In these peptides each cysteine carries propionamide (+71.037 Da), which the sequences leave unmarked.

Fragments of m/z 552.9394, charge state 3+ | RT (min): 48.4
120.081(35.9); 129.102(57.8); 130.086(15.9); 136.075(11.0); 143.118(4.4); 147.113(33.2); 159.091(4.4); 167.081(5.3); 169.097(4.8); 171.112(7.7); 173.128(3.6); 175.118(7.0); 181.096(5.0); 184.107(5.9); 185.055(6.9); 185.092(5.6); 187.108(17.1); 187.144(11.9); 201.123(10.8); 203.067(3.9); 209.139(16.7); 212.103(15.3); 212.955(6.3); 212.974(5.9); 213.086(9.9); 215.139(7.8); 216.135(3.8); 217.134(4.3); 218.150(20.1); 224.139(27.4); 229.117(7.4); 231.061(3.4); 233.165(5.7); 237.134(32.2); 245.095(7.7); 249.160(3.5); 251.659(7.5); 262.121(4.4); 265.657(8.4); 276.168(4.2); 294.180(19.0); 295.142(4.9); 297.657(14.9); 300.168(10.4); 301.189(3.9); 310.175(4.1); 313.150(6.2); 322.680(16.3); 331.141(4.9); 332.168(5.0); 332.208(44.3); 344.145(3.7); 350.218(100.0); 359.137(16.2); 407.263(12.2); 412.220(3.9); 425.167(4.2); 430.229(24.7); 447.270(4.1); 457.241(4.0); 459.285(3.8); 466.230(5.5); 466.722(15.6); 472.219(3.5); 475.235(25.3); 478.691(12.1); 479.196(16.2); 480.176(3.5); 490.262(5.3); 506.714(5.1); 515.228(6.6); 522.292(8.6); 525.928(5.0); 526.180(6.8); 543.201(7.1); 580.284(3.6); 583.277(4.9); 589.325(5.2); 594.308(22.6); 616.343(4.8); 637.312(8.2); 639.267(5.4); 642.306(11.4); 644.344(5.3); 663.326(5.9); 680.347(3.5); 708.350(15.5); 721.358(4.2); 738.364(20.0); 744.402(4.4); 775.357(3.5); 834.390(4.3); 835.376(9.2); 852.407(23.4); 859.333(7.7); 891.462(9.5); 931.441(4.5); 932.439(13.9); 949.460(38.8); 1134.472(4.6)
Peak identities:
120.081  imm(F)
129.102  y1-H2O
130.086  y1-NH3
147.113  y1
184.107  NP-CO internal
201.123  DL-CO internal
203.067  DD-CO internal
209.139  a2
212.103  NP internal
224.139  b4^2+
229.117  DL internal
231.061  DD internal
237.134  b2
245.095  PM[Oxidation] internal
276.168  y2-H2O
294.180  y2
295.142  PNT-H2O internal
297.657  b5^2+
313.150  PNT internal
332.208  b3-H2O
344.145  DDL internal
350.218  b3
359.137  PM[Oxidation]N internal
407.263  y3
447.270  b4
466.230  y8-H2O^2+
466.722  y8-NH3^2+
472.219  IPM[Oxidation]N internal
475.235  y8^2+
522.292  y4
543.201  PNTDD internal
594.308  b5
637.312  y5
708.350  b6
738.364  y6
834.390  y7-H2O
835.376  y7-NH3
852.407  y7
931.441  y8-H2O
932.439  y8-NH3
949.460  y8
Hits: {"HVIPM[Oxidation]NPNTDDLFK": "99%"}
Elemental formula: C73H113N19O23S
Mass error: -0.8 ppm
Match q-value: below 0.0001
Protein's organism: Bos taurus
Stretches of unproven order: H1-V2

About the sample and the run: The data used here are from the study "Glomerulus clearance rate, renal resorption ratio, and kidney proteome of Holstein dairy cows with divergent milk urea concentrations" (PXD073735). Origin (species): Bos taurus. Experimental condition: strain: German Holstein; material: kidney cortex and medulla; medium: total mixed ration, 15% crude protein. The proteins had been digested by trypsin. Source instrument: Q Exactive HF.